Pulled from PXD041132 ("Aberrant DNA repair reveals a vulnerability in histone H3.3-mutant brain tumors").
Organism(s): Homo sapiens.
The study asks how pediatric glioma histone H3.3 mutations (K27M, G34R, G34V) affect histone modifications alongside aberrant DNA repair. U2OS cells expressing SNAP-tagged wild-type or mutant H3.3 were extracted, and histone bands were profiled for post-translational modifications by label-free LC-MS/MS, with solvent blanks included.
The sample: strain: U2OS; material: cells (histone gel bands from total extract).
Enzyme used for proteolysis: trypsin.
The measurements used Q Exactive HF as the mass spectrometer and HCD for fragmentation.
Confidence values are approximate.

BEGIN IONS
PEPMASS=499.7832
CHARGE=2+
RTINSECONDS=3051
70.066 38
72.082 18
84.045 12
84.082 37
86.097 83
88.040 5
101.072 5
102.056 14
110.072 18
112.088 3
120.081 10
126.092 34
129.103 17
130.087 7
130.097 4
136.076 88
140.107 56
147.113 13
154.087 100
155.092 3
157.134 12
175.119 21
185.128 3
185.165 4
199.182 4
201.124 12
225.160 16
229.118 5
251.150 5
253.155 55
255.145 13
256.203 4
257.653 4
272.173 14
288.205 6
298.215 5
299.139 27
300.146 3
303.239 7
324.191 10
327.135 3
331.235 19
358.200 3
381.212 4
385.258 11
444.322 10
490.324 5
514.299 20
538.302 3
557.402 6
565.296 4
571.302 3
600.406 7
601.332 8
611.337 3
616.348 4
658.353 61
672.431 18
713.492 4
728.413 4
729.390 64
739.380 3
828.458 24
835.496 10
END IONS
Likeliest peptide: YYDILK(prop)K [0.75]; alternatively another sequence or form [0.25]
Assigned peaks: K-NH3 immonium = 84.082; L/I immonium = 86.097; D immonium = 88.040; y1-H2O = 129.103; y1-NH3 = 130.087; Y immonium = 136.076; y1 = 147.113; a2 = 299.139; b2 = 327.135; y2 = 331.235; y3 = 444.322; y4 = 557.402; y5 = 672.431; y6 = 835.496